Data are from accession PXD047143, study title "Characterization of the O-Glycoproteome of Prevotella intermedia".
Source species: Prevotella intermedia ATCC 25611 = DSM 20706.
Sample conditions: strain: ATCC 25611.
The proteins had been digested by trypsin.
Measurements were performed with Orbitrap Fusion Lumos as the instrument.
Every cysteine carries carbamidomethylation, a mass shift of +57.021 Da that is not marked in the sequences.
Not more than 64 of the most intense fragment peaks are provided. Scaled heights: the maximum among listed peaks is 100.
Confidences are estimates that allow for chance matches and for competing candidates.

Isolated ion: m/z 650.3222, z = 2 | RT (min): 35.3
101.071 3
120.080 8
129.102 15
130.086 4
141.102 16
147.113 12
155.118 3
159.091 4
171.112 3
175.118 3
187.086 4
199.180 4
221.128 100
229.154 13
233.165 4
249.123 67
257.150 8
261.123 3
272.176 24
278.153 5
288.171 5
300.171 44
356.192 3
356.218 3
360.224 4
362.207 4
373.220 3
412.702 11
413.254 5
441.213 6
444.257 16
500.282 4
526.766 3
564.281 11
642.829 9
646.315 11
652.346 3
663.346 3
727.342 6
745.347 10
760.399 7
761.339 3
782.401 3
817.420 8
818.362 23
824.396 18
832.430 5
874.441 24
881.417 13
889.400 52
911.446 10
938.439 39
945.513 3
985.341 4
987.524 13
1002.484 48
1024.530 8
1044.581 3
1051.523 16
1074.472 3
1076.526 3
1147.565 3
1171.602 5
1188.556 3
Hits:
- TFLGGPYGM(ox)NVK [0.99]
Modified residues: oxidation on M9 | Molecular formula: C59H90N14O17S | Theoretical neutral mass: 1298.6329 Da | Precursor mass error: -2.4 ppm | Backbone bonds with an ion: 8 of 11 | Precursor neutral mass: 1298.630 Da | Residues the ladder does not order: T1-F2, G8-M9, N10-V11
Interpreted peaks: y1 at 147.113 | y3 at 360.224 | y5 at 564.281 | y6 at 727.342 | y7 at 824.396 | y7++ at 412.702 | y8 at 881.417 | y8++ at 441.213 | y9 at 938.439 | y10 at 1051.523 | b2 at 249.123 | b3 at 362.207 | y1-H2O at 129.102 | y1-NH3 at 130.086 | y2-NH3 at 229.154 | y5-CH4SO at 500.282 | y6-CH4SO at 663.346 | y7-CH4SO at 760.399 | y8-CH4SO at 817.420 | y9-CH4SO at 874.441 | y10-CH4SO at 987.524 | a2 at 221.128 | int LG at 171.112 | int PY at 261.123 | imm. F at 120.080